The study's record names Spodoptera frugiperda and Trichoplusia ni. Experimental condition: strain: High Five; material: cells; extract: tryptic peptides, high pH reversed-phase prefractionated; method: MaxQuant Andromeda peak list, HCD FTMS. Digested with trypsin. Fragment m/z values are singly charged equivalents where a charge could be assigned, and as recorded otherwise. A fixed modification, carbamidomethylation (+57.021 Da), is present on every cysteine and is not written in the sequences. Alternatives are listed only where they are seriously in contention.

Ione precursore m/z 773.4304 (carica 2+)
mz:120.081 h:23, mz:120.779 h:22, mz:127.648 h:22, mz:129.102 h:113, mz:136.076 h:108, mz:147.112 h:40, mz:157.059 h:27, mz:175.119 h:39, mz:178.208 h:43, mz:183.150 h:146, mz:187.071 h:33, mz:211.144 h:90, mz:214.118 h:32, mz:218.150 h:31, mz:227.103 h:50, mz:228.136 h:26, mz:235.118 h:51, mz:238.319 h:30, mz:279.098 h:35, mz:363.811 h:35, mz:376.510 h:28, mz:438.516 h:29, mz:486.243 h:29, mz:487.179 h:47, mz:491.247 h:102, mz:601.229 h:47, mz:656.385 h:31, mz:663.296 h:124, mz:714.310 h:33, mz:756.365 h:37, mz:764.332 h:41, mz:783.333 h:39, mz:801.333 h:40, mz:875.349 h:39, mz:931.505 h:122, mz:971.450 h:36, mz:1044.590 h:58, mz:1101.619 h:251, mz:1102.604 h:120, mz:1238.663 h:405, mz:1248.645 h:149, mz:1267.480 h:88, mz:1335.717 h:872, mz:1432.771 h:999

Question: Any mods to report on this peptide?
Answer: Modifications to report: none.

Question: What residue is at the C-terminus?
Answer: Arginine (R)

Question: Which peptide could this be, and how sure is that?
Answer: {"LPPHGLGAFPAELAR": "near certain, 99%"}

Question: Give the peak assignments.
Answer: y14+ at 1432.771; y13+ at 1335.717; y12+ at 1238.663; y11+ at 1101.619; a2+ at 183.150; y9+ at 931.505; b2+ at 211.144; y10+ at 1044.590; internal-PH at 235.118; y1+ at 175.119; y6+ at 656.385; internal-GLG at 228.136; imm F at 120.081

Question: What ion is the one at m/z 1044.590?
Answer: The ion at m/z 1044.590 is y10+, corresponding to the last 10 residues (LGAFPAELAR), charge 1+.